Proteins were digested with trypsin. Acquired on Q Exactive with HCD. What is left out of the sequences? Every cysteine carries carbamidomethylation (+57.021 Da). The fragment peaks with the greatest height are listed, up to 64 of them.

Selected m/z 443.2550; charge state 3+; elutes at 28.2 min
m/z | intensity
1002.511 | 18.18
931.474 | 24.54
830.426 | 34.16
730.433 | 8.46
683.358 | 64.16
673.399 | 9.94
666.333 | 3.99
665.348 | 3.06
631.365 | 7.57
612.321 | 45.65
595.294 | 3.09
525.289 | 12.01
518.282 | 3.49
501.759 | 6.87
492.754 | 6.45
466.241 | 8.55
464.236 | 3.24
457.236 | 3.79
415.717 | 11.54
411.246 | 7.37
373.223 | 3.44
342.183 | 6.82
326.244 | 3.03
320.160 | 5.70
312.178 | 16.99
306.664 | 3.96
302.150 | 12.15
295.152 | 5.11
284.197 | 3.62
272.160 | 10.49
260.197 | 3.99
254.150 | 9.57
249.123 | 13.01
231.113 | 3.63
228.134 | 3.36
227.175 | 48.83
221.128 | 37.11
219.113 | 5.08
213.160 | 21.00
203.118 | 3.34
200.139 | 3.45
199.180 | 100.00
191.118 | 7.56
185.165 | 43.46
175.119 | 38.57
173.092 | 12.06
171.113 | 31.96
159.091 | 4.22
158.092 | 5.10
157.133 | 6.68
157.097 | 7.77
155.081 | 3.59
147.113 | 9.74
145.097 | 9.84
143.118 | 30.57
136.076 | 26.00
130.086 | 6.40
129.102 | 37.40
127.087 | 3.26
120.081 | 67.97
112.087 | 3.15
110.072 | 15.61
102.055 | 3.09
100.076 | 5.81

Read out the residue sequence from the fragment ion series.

Precursor m/z = 443.2550, charge = 3+, neutral mass = 1326.743 Da.

y series, reading in from the C-terminus, initial value water plus a proton (19.018):
y1 175.119: +156.101 = R
y2 312.178: +137.059 = H
y3 411.246: +99.068 = V
y4 525.289: +114.043 = N
y5 612.321: +87.032 = S
y6 683.358: +71.037 = A
y7 830.426: +147.068 = F
y8 931.474: +101.048 = T
y9 1002.511: +71.037 = A
From the last y ion up to MH+: 325.24 = residues left unassigned

b series, N-terminal residue first, counted from a proton (1.007):
b2 227.175: +226.168 = tentatively L/I + L/I
b3 326.244: +99.069 = V

Combined: <gap 226.168>VATFASNVHR. These steps give only the mass of each gap.

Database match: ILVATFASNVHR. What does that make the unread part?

226.168: IL, 226.168 by calculation
The whole peptide comes to 1326.741 Da, against 1326.743 measured.

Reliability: confident
Peak labels: 110.07 imm H; 112.09 imm R-NH3; 120.08 imm F; 143.12 internal VA-CO; 145.10 internal AT-CO; 155.08 internal AT-H2O; 158.09 y1-NH3; 171.11 internal VA; 173.09 internal AT; 175.12 y1; 185.17 internal LV-CO; 191.12 internal FA-CO; 199.18 a2; 213.16 internal LV; 219.11 internal FA; 221.13 internal TF-CO; 227.18 b2; 231.11 internal TF-H2O; 249.12 internal TF; 254.15 internal VAT-H2O; 272.16 internal VAT; 284.20 internal LVA; 295.15 y2-NH3; 302.15 internal ATF-H2O; 306.66 y5++; 312.18 y2; 320.16 internal ATF; 326.24 b3; 342.18 y6++; 411.25 y3; 415.72 y7++; 457.24 y8-H2O++; 466.24 y8++; 492.75 y9-H2O++; 501.76 y9++; 525.29 y4; 595.29 y5-NH3; 612.32 y5; 665.35 y6-H2O; 666.33 y6-NH3; 683.36 y6; 830.43 y7; 931.47 y8; 1002.51 y9